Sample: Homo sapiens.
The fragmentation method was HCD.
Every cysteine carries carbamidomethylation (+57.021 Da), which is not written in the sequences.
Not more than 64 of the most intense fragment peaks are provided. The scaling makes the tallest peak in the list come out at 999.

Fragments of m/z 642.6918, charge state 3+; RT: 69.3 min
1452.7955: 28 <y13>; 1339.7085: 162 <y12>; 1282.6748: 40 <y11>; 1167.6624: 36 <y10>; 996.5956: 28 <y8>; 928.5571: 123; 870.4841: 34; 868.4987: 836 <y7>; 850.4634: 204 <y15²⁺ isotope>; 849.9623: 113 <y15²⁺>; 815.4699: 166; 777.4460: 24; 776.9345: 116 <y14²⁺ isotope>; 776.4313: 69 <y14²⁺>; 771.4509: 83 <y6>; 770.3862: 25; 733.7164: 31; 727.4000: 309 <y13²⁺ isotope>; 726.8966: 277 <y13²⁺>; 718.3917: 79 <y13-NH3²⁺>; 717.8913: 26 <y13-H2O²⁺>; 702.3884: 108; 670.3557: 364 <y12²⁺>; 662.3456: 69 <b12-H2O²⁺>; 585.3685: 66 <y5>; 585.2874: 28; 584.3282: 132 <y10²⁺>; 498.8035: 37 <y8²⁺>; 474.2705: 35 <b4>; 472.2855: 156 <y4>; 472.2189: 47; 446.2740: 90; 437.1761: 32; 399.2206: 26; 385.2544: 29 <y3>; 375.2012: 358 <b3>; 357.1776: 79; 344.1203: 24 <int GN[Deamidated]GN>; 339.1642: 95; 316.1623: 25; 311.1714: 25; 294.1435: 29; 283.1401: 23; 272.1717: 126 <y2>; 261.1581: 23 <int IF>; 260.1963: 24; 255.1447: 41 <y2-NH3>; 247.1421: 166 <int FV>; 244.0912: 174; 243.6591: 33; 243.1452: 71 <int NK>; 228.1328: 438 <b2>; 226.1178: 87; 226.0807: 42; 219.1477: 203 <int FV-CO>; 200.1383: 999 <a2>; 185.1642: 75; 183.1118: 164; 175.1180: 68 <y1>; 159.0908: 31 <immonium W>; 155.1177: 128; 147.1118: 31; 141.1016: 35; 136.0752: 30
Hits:
1. NIFVIGN[Deamidated]GNKPWISLPR (0.99)
Modified residues: deamidation on N7
Chemical formula: C90H140N24O23
Theoretical neutral mass: 1925.0523 Da
Error: +0.7 ppm
Cleavages seen: 14 of 16
Observed mass: 1925.054 Da
Likely co-fragmented peptide: ENILLNAAWLK (2+, m/z 642.87): y1 147.11, b2 244.09, y2 260.20, b3 357.18, y3 446.27, y6 702.39, y7 815.47, y8 928.56